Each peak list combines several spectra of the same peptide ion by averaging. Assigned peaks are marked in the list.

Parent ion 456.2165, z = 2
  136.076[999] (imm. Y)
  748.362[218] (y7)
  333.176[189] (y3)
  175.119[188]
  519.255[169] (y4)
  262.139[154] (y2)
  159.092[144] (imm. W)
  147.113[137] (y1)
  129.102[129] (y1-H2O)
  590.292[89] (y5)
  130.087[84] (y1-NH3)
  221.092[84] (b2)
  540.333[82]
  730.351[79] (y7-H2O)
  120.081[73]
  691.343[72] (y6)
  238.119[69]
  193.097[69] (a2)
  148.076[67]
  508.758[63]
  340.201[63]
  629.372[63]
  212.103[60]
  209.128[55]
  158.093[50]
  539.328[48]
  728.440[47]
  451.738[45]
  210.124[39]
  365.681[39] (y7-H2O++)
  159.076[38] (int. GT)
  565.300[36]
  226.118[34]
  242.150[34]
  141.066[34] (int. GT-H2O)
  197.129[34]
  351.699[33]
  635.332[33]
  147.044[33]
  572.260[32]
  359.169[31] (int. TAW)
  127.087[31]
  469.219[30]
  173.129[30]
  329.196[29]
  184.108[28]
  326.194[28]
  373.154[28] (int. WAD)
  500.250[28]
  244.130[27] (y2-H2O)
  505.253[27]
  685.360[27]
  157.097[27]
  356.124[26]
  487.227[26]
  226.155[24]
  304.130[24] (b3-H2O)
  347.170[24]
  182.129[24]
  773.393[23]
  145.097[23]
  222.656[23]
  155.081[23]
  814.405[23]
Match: YGTAWADK
Estimated confidence: confident
Modified residues: none
Cleavages seen: 7 of 7
Stretches of unproven order: none

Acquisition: In terms of species, the sample is from Escherichia coli. Acquired with HCD fragmentation.